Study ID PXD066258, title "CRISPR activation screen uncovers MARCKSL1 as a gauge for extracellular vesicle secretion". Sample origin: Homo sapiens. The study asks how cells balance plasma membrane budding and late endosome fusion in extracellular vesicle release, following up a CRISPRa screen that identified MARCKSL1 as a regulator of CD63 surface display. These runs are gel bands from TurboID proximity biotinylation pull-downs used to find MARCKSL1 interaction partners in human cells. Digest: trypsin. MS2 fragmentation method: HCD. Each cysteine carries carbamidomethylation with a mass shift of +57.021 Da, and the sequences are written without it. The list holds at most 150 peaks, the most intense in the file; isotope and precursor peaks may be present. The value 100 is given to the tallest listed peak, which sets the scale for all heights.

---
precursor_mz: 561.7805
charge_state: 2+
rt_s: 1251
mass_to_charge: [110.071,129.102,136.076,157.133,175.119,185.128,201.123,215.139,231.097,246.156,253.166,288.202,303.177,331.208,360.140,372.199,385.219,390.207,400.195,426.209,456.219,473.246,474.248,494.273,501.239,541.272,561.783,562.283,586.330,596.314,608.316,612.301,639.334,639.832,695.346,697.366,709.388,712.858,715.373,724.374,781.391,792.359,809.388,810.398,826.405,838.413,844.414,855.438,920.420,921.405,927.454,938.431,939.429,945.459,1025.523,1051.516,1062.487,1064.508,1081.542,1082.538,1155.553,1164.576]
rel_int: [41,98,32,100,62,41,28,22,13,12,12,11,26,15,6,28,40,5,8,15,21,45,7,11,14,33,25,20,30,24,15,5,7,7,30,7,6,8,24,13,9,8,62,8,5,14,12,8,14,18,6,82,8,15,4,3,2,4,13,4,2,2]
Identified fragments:
mz,ion
136.08,immonium Y
157.13,a2
175.12,y1
185.13,b2
331.21,y3
494.27,y4
561.78,precursor++
562.28,precursor++ isotope
608.32,y5
695.35,y6
809.39,y7
810.40,y7 isotope
920.42,y8-H2O
921.41,y8-NH3
938.43,y8
939.43,y8 isotope
1051.52,y9
Match: ALENSNYGVR, secure, 99%
Formula: C47H75N15O17
Bonds covered: 8 of 9
Protein: HEAT repeat-containing protein 5B (HEATR5B, Q9P2D3)
Protein positions: 226-235
Protein's organism: Homo sapiens
Precursor neutral mass: 1121.546 Da
Stretches of unproven order: G8-V9